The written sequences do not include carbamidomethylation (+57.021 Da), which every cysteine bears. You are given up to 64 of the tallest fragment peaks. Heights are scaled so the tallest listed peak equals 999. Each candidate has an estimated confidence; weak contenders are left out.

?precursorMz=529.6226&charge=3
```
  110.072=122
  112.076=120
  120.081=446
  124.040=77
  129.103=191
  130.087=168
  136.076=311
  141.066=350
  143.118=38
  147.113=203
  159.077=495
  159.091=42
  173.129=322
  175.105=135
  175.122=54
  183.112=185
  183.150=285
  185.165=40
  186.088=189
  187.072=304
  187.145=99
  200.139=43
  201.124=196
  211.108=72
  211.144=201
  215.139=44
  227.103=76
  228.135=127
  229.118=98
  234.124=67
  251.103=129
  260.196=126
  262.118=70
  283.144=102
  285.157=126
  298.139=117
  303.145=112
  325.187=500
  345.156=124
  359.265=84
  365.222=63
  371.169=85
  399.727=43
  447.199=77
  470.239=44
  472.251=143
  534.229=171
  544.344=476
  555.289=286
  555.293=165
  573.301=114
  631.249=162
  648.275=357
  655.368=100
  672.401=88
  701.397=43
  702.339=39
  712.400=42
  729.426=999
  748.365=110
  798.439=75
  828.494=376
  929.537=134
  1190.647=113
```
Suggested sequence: GEPLNFTVGQGQVIK
Probability: 99%
Alternatives: none close
Formula: C71H115N19O22 | Theoretical neutral mass: 1585.8464 Da | Error: -0.3 ppm | Explained intensity: 47% | Cleavages seen: 10 of 14 | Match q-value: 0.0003 | Protein match: peptidylprolyl isomerase (SMACR_04446, A0A8S8ZUN0) | Position in protein: 106-120
Peak labels: y1 at 147.113, y2 at 260.196, y3 at 359.265, y5 at 544.344, y6 at 672.401, y7 at 729.426, y8 at 828.494, y9 at 929.537, y11 at 1190.647, b2 at 187.072, y1-H2O at 129.103, y1-NH3 at 130.087, y6-NH3 at 655.368, y7-NH3 at 712.400, a2 at 159.077, internal VGQ at 285.157, internal PLN at 325.187, internal GQGQ at 371.169, internal PLNFT at 573.301, Imm-F at 120.081

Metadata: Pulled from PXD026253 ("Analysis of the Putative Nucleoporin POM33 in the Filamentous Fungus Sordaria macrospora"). Species: Sordaria macrospora. Sample details: material: mycelium; medium: biomalt maize medium (BMM), liquid; time: 3 days growth; extract: anti-TagRFP-T pulldown, in-gel tryptic digest. enzyme=trypsin. The instrument in this experiment was Q Exactive HF. Fragment m/z values are singly charged equivalents where a charge could be assigned, and as recorded otherwise.